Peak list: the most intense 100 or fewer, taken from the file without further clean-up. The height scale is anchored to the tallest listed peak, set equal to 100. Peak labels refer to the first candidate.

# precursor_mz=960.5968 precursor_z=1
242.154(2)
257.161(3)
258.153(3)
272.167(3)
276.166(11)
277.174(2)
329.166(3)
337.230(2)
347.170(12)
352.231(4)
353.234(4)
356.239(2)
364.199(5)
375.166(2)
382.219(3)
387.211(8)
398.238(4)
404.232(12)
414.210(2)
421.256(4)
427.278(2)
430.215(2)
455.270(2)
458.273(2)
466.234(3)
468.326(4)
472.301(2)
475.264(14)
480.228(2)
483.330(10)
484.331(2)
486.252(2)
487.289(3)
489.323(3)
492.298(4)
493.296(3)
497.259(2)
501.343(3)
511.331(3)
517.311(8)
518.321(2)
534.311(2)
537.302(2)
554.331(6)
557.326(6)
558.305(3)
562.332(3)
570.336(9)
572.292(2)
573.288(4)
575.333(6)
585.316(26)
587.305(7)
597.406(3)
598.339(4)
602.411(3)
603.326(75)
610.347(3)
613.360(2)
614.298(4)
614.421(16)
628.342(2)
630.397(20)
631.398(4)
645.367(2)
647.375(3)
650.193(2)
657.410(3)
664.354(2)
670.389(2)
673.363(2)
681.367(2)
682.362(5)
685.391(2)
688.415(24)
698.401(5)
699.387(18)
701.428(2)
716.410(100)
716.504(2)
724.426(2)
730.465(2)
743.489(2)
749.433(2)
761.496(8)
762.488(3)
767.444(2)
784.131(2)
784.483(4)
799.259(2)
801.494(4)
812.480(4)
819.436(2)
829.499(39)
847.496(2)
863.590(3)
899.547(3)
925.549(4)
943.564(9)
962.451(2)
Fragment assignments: y5 614.42, y6 761.50, b3 347.17, b4 475.26, b5 603.33, b6 716.41, b7 829.50, y4-H2O 468.33, y5-NH3 597.41, b5-H2O 585.32, b6-H2O 698.40, b6-NH3 699.39, b7-NH3 812.48, a5 575.33, a6 688.42, a7 801.49, p-NH3 943.56, int(QL) 242.15, int(KQ) 257.16, int(FK) 276.17, int(QFK) 404.23, int(KQLL) 483.33, int(FKQL) 517.31, int(FK) isotope 277.17, int(KQLL) isotope 484.33, int(FKQL) isotope 518.32, y6 isotope 762.49
Best match: AQFKQLLI
Reliability: high
Other contenders: nothing close
Modified residues: none
Elemental formula: C46H77N11O11
Monoisotopic mass: 959.5804 Da
Error: +9.5 ppm
Share of listed intensity explained: 64%
Bond coverage: 6 of 7
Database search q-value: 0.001
Protein match: Ribonuclease P protein subunit p14 (RPP14, O95059)
Protein positions: 38-45
Observed mass: 959.590 Da
Stretches of unproven order: A1-Q2

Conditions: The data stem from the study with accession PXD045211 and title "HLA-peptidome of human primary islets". Organism: Homo sapiens. Sample conditions: material: pancreatic islets; clinical group: non-diabetic donor; treatment: none (untreated); extract: HLA class I-bound peptides (W6/32 immunoprecipitation). The peptides under study were measured in the absence of a protease digestion step. Acquisition was done on timsTOF SCP.